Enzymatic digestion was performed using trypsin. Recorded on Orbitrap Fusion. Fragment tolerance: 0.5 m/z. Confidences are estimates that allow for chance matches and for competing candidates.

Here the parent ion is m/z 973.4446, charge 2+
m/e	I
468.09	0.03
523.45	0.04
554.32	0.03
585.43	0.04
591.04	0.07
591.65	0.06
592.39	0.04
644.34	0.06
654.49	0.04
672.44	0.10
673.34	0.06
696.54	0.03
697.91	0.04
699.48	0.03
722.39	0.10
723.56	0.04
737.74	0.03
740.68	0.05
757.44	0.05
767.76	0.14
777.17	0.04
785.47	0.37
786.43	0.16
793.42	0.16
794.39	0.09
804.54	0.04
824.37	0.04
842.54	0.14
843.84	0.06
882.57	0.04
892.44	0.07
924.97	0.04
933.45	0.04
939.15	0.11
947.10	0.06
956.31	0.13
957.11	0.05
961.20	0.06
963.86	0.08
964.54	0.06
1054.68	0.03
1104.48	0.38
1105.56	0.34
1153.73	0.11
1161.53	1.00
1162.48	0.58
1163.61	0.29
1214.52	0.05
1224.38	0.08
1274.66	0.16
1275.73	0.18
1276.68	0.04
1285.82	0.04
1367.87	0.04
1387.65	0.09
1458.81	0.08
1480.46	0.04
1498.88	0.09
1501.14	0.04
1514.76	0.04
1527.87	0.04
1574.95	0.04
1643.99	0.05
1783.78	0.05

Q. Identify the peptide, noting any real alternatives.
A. SGEVDALLGPDVAMGDDER
ID confidence: secure
Other possibilities: none in contention

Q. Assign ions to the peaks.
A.
| m/z | ion |
|---|---|
| 644.34 | a7 |
| 654.49 | b7-H2O |
| 672.44 | b7 |
| 722.39 | y6 |
| 723.56 | y6 13C |
| 757.44 | a8 |
| 785.47 | b8 |
| 786.43 | b8 13C |
| 793.42 | y7 |
| 794.39 | y7 13C |
| 824.37 | b9-H2O |
| 842.54 | b9 |
| 892.44 | y8 |
| 964.54 | precursor-H2O^2+ |
| 1054.68 | b11 |
| 1104.48 | y10 |
| 1153.73 | b12 |
| 1161.53 | y11 |
| 1162.48 | y11 13C |
| 1224.38 | b13 |
| 1274.66 | y12 |
| 1387.65 | y13 |
| 1458.81 | y14 |
| 1527.87 | b16 |
| 1783.78 | y17-H2O |

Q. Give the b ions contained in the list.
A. b7, b8, b9, b11, b12, b13 and b16.

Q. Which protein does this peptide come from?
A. GGDEF domain-containing protein (PTZ04_17405, A0ABT5USU6), residues 190 to 208 (shared; other genes: 1).

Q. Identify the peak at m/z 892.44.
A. For m/z 892.44, the assignment is y8: the last 8 residues (VAMGDDER), charge 1+.